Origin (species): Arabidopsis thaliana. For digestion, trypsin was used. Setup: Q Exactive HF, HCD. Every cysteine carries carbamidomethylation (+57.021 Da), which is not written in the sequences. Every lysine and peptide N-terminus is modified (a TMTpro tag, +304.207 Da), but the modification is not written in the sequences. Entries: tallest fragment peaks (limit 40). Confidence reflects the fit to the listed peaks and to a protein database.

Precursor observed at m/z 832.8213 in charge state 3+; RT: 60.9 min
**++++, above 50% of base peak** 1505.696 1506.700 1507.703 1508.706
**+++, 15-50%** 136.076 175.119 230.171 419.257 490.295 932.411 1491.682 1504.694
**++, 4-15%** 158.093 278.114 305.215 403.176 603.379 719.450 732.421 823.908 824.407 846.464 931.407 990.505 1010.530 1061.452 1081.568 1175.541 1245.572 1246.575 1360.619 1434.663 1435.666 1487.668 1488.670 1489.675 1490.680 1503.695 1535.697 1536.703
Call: EAGLEGELPQGIKDK (tentative, 60%)
What each peak is:
- b7, 990.505
- intact tag, 305.215
Another precursor seems to contribute: NALENYAYNMR, charge 2, m/z 831.91; its peaks: y1 175.119, b2 490.295, b3 603.379, b4 732.421, b5 846.464, y7 931.407